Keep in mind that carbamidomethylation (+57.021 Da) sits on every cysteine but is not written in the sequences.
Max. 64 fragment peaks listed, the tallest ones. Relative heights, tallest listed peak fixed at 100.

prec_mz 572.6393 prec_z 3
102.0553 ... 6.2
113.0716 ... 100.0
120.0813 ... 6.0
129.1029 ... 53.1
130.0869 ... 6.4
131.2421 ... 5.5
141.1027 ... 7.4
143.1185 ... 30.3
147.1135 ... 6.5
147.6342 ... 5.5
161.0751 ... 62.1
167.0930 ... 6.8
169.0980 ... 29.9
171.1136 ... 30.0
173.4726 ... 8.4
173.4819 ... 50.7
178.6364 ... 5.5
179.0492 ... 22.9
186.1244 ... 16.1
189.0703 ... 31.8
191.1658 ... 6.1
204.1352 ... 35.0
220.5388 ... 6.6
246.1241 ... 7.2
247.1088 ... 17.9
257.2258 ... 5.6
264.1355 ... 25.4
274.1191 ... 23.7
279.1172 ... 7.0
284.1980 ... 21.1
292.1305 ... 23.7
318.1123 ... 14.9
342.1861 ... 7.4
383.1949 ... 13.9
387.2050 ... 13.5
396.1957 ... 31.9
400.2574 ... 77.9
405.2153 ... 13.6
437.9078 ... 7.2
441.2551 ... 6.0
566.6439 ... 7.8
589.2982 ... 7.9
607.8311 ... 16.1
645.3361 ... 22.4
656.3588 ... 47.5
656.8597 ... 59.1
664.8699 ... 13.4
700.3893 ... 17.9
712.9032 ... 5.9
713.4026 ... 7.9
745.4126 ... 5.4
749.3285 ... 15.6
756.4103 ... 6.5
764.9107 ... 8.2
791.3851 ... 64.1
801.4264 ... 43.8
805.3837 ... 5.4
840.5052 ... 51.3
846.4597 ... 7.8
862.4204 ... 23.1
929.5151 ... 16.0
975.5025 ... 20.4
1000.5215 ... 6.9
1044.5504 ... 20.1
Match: QYIPAVDKGVQEAAAR
Assignment confidence: high
Modifications: none
Error: -2.4 ppm
Matched intensity: 28%
Measured neutral mass: 1714.896 Da
Peak identities:
102.0553 ... 6.2 Imm-E
113.0716 ... 100.0 unassigned
120.0813 ... 6.0 unassigned
129.1029 ... 53.1 unassigned
130.0869 ... 6.4 unassigned
131.2421 ... 5.5 unassigned
141.1027 ... 7.4 unassigned
143.1185 ... 30.3 unassigned
147.1135 ... 6.5 unassigned
147.6342 ... 5.5 unassigned
161.0751 ... 62.1 unassigned
167.0930 ... 6.8 unassigned
169.0980 ... 29.9 unassigned
171.1136 ... 30.0 unassigned
173.4726 ... 8.4 unassigned
173.4819 ... 50.7 unassigned
178.6364 ... 5.5 unassigned
179.0492 ... 22.9 unassigned
186.1244 ... 16.1 unassigned
189.0703 ... 31.8 unassigned
191.1658 ... 6.1 unassigned
204.1352 ... 35.0 unassigned
220.5388 ... 6.6 unassigned
246.1241 ... 7.2 unassigned
247.1088 ... 17.9 unassigned
257.2258 ... 5.6 unassigned
264.1355 ... 25.4 a2
274.1191 ... 23.7 b2-18
279.1172 ... 7.0 unassigned
284.1980 ... 21.1 unassigned
292.1305 ... 23.7 b2
318.1123 ... 14.9 unassigned
342.1861 ... 7.4 unassigned
383.1949 ... 13.9 int(PAVD)
387.2050 ... 13.5 b3-18
396.1957 ... 31.9 unassigned
400.2574 ... 77.9 unassigned
405.2153 ... 13.6 b3
437.9078 ... 7.2 y13(3+)
441.2551 ... 6.0 unassigned
566.6439 ... 7.8 parent-18(3+)
589.2982 ... 7.9 unassigned
607.8311 ... 16.1 y12(2+)
645.3361 ... 22.4 y6
656.3588 ... 47.5 y13(2+)
656.8597 ... 59.1 y13(2+) 13C
664.8699 ... 13.4 unassigned
700.3893 ... 17.9 unassigned
712.9032 ... 5.9 y14(2+)
713.4026 ... 7.9 y14(2+) 13C
745.4126 ... 5.4 unassigned
749.3285 ... 15.6 unassigned
756.4103 ... 6.5 unassigned
764.9107 ... 8.2 unassigned
791.3851 ... 64.1 unassigned
801.4264 ... 43.8 y8
805.3837 ... 5.4 unassigned
840.5052 ... 51.3 unassigned
846.4597 ... 7.8 unassigned
862.4204 ... 23.1 unassigned
929.5151 ... 16.0 y9
975.5025 ... 20.4 unassigned
1000.5215 ... 6.9 unassigned
1044.5504 ... 20.1 y10

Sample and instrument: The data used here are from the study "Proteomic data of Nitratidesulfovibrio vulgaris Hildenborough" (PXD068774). Sample: Nitratidesulfovibrio vulgaris str. Hildenborough. Experimental condition: strain: Hildenborough DSM 644; material: whole cell pellet; treatment: no sulfamethoxazole; dose: 0 µM; medium: hydrogen, acetate, sulfate; time: day 31, late stationary phase; extract: tryptic digest of crude extract. Peptides were produced with trypsin as the protease. The mass spectrometer used was Orbitrap Fusion, with HCD as the fragmentation method.